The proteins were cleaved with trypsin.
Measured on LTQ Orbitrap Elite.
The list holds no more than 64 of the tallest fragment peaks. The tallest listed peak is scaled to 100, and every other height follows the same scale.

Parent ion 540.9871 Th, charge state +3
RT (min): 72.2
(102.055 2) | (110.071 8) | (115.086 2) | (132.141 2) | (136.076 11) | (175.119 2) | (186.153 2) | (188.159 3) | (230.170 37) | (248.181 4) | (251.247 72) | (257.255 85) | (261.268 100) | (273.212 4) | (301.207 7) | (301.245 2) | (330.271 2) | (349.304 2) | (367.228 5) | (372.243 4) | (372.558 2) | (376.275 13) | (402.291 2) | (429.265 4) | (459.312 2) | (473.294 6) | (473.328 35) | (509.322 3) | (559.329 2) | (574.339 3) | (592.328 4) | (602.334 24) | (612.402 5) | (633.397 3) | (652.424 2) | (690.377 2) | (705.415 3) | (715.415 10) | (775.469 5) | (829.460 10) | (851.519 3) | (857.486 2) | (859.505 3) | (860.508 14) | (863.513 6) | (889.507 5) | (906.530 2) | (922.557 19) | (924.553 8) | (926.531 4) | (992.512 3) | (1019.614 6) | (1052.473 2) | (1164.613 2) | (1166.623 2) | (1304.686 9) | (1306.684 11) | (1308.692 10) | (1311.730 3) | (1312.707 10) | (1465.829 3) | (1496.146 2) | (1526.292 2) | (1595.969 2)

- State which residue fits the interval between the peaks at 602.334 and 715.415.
  The match is leucine or isoleucine (L/I): gap 113.081, residue mass 113.084.

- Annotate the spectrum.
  {"y1+ +K(tmt)": 376.275, "y2+ +P": 473.328, "y5+ +NYR": 906.530, "y6+ +I": 1019.614, "b1+ +(tmt)-A": 301.207, "b2+ +A": 372.243, "b3+ +T": 473.294, "b4+ +E": 602.334, "b5+ +I": 715.415, "b6+ +N": 829.460, "b7+ +Y": 992.512, "y3-NH3+": 612.402, "y4-NH3+": 775.469, "y5-NH3+": 889.507, "a1+": 273.212, "a4+": 574.339, "immonium E": 102.055, "immonium Y": 136.076, "cleaved tag": 230.170}

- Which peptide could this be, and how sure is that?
  (tmt)-AATEINYRPK(tmt) (prob. 0.99)

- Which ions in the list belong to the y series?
  y1, y2, y5 and y6.

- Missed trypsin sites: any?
  There are none.

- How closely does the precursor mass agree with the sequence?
  The theoretical m/z is 540.9873, which gives an error of -0.4 ppm.

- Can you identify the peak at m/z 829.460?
  m/z 829.460: b6+, the first 6 residues (AATEIN), charge 1+.